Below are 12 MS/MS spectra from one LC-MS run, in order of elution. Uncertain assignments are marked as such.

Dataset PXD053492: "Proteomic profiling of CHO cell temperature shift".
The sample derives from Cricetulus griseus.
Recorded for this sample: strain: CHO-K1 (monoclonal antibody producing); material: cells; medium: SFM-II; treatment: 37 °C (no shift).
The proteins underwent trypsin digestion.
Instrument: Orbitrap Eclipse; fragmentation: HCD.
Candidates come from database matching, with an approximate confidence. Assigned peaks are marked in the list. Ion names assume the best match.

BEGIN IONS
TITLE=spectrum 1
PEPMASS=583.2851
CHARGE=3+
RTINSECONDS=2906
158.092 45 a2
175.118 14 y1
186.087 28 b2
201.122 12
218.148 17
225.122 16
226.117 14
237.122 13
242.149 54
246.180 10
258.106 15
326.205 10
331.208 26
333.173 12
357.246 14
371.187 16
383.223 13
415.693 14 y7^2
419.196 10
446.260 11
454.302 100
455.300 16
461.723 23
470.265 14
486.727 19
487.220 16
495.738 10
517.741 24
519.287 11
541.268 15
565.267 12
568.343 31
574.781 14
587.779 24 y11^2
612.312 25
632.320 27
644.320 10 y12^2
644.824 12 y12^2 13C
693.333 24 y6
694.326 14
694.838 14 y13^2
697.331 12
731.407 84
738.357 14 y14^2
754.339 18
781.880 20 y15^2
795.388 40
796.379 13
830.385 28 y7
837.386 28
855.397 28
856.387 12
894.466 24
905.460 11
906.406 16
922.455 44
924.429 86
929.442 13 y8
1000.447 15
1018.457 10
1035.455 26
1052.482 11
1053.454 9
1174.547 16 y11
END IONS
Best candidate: NASSTLSSAVHSQCVTR - confident
PTMs: none
Bonds covered: 9 of 16
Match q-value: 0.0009

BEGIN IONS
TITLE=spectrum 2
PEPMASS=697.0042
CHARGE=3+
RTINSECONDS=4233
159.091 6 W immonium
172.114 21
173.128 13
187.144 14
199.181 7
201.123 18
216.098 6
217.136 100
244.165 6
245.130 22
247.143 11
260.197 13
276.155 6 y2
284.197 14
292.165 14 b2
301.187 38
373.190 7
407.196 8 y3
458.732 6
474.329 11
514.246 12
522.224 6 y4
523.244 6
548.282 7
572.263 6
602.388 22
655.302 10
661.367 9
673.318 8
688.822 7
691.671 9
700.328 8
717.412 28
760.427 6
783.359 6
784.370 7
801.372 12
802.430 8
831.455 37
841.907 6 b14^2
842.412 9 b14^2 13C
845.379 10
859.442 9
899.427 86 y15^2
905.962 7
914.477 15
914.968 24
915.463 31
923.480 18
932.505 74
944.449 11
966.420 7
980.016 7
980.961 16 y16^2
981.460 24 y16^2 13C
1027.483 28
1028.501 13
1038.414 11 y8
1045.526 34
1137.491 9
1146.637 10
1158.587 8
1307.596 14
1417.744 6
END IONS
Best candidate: KYPIEHGIITNWDDMEK - likely

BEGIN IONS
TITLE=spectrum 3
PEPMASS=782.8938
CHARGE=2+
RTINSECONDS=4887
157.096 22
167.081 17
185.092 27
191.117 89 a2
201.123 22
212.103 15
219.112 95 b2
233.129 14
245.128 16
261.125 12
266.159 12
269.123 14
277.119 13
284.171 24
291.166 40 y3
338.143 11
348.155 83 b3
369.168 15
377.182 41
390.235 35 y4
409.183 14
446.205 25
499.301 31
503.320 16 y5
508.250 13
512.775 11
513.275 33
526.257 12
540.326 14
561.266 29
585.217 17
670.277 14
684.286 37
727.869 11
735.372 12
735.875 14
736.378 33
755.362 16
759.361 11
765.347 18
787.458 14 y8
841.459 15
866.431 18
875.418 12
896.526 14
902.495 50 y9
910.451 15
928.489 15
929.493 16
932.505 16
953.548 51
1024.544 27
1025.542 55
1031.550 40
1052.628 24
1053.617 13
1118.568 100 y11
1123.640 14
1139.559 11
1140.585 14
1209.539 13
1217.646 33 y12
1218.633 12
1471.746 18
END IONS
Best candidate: AFEVSEN[Deamidated]GNLIVSGK - confident
PTMs: deamidation on N7
Bonds covered: 8 of 14
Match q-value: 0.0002

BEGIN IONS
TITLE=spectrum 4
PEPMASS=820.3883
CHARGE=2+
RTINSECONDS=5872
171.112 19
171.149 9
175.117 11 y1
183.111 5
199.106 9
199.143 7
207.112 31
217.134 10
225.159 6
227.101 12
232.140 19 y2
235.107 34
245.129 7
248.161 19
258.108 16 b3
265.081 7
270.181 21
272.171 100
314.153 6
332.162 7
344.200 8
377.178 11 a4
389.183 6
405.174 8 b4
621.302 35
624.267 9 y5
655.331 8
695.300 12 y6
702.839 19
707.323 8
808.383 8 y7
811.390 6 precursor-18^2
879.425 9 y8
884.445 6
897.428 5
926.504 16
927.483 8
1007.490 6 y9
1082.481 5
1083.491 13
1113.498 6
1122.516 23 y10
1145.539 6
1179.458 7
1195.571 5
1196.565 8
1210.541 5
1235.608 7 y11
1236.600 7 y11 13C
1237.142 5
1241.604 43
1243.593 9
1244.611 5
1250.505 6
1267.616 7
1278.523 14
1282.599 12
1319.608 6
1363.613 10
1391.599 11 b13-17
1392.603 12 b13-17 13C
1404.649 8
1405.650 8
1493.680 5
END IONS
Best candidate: AADFIDQALAYNN[Deamidated]GR - probable
PTMs: deamidation on N13
Bonds covered: 10 of 14

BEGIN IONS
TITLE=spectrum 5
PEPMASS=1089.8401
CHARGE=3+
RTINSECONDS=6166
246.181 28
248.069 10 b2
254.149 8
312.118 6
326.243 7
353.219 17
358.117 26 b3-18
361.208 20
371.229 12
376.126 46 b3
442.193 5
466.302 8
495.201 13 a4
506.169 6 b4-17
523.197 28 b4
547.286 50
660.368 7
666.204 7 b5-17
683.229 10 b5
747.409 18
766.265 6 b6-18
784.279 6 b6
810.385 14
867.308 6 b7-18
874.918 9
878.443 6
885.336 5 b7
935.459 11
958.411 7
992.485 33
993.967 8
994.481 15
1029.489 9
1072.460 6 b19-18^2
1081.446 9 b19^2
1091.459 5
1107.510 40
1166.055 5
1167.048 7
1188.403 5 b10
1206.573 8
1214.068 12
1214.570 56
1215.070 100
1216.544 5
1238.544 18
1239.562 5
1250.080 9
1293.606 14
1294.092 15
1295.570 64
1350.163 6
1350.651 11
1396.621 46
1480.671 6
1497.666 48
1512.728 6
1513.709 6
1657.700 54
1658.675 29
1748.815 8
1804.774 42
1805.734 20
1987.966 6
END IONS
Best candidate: C[Carbamidomethyl]SQFC[Carbamidomethyl]TTGMDGGMSIWDVKSLESALKDLK at M+3 - probable
PTMs: carbamidomethylation on C1 and carbamidomethylation on C5
Bonds covered: 8 of 28

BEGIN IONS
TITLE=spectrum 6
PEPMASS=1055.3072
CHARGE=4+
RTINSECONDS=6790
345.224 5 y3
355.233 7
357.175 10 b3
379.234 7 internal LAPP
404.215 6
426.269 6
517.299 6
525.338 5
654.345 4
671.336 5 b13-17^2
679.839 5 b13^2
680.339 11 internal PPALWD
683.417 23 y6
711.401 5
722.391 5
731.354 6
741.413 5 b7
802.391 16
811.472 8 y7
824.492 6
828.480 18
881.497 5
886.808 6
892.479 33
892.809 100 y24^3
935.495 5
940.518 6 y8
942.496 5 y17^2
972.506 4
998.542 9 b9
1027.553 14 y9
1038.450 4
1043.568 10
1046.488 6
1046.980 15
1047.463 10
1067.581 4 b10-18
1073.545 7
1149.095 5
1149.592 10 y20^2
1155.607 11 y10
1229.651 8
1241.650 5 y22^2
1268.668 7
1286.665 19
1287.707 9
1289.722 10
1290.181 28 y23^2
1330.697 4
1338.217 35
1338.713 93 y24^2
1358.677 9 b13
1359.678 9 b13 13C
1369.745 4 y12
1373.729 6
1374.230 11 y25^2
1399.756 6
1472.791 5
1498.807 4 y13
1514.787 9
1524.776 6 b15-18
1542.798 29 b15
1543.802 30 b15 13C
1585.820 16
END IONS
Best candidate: INELTGIKESDTGLAPPALWDLAADKQ[Deamidated]TLQSEQPLQVAR - likely; else INELTGIKESDTGLAPPALWDLAADKQTLQSEQPLQVAR at M+1 - unlikely

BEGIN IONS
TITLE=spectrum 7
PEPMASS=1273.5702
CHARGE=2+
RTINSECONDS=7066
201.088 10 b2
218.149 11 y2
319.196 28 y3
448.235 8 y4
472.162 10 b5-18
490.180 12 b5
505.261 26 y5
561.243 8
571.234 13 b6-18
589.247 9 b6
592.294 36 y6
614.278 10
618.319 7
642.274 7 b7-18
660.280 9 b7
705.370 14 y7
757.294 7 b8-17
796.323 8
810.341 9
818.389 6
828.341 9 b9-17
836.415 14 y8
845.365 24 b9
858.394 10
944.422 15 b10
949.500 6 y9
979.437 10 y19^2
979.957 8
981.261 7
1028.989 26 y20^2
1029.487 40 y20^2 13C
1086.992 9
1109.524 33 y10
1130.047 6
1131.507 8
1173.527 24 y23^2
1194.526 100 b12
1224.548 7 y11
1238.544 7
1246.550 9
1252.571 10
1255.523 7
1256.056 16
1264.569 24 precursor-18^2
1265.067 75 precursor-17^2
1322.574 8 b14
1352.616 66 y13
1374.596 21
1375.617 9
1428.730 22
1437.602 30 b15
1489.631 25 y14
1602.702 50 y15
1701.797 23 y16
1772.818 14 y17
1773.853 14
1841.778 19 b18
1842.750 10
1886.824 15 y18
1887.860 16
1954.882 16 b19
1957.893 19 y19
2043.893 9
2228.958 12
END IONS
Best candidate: AESSDVANAVLDGADC[Carbamidomethyl]IMLSGETAK with a sodium ion in place of a proton (+21.982 Da) (unlocalised) - probable

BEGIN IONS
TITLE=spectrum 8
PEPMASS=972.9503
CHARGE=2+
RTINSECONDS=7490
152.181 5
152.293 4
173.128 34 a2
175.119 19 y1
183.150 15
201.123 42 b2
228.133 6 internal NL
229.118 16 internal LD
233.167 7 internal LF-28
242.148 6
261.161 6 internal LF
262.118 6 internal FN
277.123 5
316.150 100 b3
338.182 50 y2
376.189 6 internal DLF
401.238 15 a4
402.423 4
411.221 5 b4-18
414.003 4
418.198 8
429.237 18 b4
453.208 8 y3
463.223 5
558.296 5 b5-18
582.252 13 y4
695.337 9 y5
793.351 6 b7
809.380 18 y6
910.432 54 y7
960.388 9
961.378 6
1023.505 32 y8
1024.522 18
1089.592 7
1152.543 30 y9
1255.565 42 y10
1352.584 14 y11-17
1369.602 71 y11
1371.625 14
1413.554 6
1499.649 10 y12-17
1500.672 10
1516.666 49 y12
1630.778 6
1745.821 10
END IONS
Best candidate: SLDLFNCEITNLEDYR - confident
PTMs: none
Bonds covered: 14 of 15
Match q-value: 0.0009

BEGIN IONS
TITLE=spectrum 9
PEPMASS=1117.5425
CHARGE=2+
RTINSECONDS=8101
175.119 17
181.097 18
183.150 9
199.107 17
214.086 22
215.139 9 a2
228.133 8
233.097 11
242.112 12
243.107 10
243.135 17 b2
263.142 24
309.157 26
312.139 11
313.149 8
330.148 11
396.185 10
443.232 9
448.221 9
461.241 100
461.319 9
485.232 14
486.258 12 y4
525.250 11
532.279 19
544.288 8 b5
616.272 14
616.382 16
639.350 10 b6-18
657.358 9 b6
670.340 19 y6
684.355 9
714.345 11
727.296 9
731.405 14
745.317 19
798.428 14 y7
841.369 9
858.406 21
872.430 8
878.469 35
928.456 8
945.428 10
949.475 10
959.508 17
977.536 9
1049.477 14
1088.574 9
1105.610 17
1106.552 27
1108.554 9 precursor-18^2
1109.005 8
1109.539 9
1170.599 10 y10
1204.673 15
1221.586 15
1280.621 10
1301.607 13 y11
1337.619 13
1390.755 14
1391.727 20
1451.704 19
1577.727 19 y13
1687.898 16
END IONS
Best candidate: ELLMGIFEMGWEKPSPIQE - probable
PTMs: none
Bonds covered: 8 of 18
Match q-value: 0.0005

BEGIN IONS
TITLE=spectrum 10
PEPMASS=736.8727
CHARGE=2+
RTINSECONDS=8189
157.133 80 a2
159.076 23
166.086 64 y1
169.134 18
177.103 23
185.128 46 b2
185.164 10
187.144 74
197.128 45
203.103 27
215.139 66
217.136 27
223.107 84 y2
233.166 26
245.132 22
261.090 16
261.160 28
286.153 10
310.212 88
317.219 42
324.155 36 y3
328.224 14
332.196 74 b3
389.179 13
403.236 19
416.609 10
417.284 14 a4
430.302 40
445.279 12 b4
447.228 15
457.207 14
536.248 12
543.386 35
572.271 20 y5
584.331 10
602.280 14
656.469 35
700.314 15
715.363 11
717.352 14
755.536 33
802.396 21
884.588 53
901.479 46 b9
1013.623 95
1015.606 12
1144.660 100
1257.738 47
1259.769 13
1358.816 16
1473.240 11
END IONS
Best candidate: AIFLADGNVFTTGF - confident
PTMs: none
Bonds covered: 7 of 13
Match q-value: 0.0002

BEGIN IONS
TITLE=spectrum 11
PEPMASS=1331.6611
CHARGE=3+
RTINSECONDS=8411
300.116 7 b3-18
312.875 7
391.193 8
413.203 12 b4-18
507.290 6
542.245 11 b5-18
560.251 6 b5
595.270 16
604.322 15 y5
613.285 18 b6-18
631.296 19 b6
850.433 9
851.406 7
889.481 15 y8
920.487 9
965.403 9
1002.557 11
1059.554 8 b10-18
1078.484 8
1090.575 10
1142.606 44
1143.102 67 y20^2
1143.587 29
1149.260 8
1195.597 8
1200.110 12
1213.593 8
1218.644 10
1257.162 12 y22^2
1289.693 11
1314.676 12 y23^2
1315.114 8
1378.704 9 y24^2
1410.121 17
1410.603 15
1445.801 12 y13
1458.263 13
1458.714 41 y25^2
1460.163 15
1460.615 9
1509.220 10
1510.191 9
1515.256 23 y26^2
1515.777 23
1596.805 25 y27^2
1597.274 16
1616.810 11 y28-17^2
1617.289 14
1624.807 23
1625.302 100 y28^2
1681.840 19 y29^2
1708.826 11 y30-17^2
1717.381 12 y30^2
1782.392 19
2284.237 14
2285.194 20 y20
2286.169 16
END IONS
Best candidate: ESTLEAIGYIC[Carbamidomethyl]QDIDPEQLQ[Deamidated]DKSNEILTAIIQGMR - possible; else ESTLEAIGYIC[Carbamidomethyl]QDIDPEQ[Deamidated]LQDKSNEILTAIIQGMR - unlikely; else ESTLEAIGYIC[Carbamidomethyl]QDIDPEQLQDKSN[Deamidated]EILTAIIQGMR - unlikely

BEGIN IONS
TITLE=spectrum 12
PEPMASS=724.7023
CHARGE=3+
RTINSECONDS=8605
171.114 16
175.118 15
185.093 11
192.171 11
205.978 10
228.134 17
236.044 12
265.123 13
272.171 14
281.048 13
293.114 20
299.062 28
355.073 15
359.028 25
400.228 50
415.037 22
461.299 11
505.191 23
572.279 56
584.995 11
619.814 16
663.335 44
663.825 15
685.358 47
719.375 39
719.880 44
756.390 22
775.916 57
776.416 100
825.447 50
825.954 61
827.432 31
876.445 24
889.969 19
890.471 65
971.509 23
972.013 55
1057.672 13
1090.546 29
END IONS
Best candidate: unknown